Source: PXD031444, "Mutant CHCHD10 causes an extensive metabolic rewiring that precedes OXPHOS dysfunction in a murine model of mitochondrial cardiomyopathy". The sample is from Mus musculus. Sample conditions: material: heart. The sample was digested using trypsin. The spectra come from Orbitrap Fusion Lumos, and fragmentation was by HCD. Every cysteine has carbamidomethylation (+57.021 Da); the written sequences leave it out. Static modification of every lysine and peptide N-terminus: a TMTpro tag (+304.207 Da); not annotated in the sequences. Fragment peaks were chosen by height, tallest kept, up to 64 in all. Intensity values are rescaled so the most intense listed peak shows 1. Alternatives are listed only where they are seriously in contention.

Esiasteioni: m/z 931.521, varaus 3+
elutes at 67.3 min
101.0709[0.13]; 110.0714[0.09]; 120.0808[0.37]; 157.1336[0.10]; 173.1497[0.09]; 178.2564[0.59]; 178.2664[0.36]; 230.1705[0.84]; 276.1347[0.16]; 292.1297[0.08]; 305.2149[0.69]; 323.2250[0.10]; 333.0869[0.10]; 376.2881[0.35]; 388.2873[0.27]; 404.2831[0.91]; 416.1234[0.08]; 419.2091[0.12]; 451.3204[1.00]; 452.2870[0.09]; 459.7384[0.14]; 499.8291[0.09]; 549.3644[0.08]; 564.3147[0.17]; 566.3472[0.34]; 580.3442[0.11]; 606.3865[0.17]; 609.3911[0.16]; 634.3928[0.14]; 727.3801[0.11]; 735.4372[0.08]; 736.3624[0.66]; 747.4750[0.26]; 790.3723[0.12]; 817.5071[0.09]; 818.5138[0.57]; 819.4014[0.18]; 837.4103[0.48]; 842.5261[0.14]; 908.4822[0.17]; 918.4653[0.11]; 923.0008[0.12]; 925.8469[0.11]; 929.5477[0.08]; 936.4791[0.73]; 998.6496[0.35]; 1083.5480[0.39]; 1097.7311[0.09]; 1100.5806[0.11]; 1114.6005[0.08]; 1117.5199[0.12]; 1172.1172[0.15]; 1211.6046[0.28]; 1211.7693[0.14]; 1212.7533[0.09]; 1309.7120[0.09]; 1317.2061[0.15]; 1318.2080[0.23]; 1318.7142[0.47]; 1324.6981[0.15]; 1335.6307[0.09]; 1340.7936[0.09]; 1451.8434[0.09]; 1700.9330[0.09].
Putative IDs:
1. VCGDTVFQLQENVKDK	0.99
PTMs: only the fixed ones
Theoretical neutral mass: 2791.5360 Da
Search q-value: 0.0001
Source protein: Integrin alpha-7 (Itga7, Q61738)
Organism: Mus musculus
Observed mass: 2791.541 Da
Residues whose order the peaks leave open: G3-D4
Marked peaks:
101.0709[0.13] = immonium Q; 110.0714[0.09] = ?; 120.0808[0.37] = immonium F; 157.1336[0.10] = ?; 173.1497[0.09] = ?; 178.2564[0.59] = ?; 178.2664[0.36] = ?; 230.1705[0.84] = ?; 276.1347[0.16] = FQ internal; 292.1297[0.08] = ?; 305.2149[0.69] = tag ion; 323.2250[0.10] = ?; 333.0869[0.10] = CGD internal; 376.2881[0.35] = a1; 388.2873[0.27] = ?; 404.2831[0.91] = b1; 416.1234[0.08] = ?; 419.2091[0.12] = ?; 451.3204[1.00] = y1; 452.2870[0.09] = ?; 459.7384[0.14] = ?; 499.8291[0.09] = y3^2; 549.3644[0.08] = y4^2; 564.3147[0.17] = b2; 566.3472[0.34] = y2; 580.3442[0.11] = ?; 606.3865[0.17] = y5^2; 609.3911[0.16] = ?; 634.3928[0.14] = ?; 727.3801[0.11] = ?; 735.4372[0.08] = ?; 736.3624[0.66] = b4; 747.4750[0.26] = ?; 790.3723[0.12] = ?; 817.5071[0.09] = ?; 818.5138[0.57] = ?; 819.4014[0.18] = b5-18; 837.4103[0.48] = b5; 842.5261[0.14] = ?; 908.4822[0.17] = a6; 918.4653[0.11] = b6-18; 923.0008[0.12] = ?; 925.8469[0.11] = p-17^3; 929.5477[0.08] = ?; 936.4791[0.73] = b6; 998.6496[0.35] = y3; 1083.5480[0.39] = b7; 1097.7311[0.09] = ?; 1100.5806[0.11] = ?; 1114.6005[0.08] = ?; 1117.5199[0.12] = ?; 1172.1172[0.15] = ?; 1211.6046[0.28] = b8; 1211.7693[0.14] = y5; 1212.7533[0.09] = ?; 1309.7120[0.09] = ?; 1317.2061[0.15] = ?; 1318.2080[0.23] = ?; 1318.7142[0.47] = ?; 1324.6981[0.15] = b9; 1335.6307[0.09] = ?; 1340.7936[0.09] = y6; 1451.8434[0.09] = y7-17; 1700.9330[0.09] = ?.